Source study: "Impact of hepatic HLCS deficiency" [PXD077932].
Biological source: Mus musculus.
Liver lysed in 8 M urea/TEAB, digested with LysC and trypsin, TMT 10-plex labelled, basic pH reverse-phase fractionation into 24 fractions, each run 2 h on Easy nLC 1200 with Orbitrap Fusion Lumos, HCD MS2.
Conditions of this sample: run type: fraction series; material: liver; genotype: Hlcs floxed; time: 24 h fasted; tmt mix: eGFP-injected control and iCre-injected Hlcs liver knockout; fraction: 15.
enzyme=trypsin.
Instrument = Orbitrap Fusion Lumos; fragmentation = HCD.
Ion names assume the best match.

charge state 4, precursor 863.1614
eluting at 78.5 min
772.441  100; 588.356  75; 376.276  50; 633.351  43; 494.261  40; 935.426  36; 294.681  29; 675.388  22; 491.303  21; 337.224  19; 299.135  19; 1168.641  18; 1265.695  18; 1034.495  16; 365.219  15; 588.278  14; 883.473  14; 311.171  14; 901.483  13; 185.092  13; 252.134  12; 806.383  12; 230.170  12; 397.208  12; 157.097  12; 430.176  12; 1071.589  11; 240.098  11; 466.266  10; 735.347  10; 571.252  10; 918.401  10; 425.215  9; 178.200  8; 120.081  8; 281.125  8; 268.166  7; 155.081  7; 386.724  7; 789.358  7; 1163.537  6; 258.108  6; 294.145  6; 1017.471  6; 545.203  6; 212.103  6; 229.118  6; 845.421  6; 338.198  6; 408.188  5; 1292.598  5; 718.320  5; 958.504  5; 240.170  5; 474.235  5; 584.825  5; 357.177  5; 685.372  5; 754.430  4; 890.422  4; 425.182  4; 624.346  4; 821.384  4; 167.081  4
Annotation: {"376.276": "y(1)", "491.303": "y(2)", "588.356": "y(3)", "294.681": "y(3)++", "675.388": "y(4)", "338.198": "y(4)++", "772.441": "y(5)", "386.724": "y(5)++", "901.483": "y(6)", "1071.589": "y(8)", "1168.641": "y(9)", "584.825": "y(9)++", "1265.695": "y(10)", "633.351": "y(10)++", "212.103": "b(2)", "311.171": "b(3)", "425.215": "b(4)", "588.278": "b(5)", "735.347": "b(6)", "806.383": "b(7)", "935.426": "b(8)", "1034.495": "b(9)", "1163.537": "b(10)", "754.430": "y(5)-H2O", "883.473": "y(6)-H2O", "624.346": "y(10)-H2O++", "294.145": "b(3)-NH3", "408.188": "b(4)-NH3", "571.252": "b(5)-NH3", "718.320": "b(6)-NH3", "789.358": "b(7)-NH3", "918.401": "b(8)-NH3", "1017.471": "b(9)-NH3", "155.081": "internal PG", "157.097": "internal PS-CO", "167.081": "internal PS-H2O", "185.092": "internal PS", "229.118": "internal EV", "240.098": "internal EQ-H2O", "252.134": "internal PPG", "258.108": "internal EQ", "268.166": "internal PGI", "281.125": "internal PSN-H2O", "299.135": "internal PSN", "357.177": "internal VEQ", "365.219": "internal PPGI", "397.208": "internal PGIE", "425.182": "internal NYF", "430.176": "internal PSNM", "474.235": "internal PVNY", "494.261": "internal PPGIE", "120.081": "Imm-F", "230.170": "intact tag"}
Leading candidate: NPVNYFAEVEQMAFDPSNMPPGIEPSPDK[TMT6plex] [0.99]
Modifications: a TMT 6/10/11-plex tag on K29
Elemental formula: C151[13C]4H230N35[15N]O49S2
Calculated mass: 3448.6158 Da
Measured neutral mass: 3448.616 Da
Stretches of unproven order: N1-P2, Q11-M19, G22-I23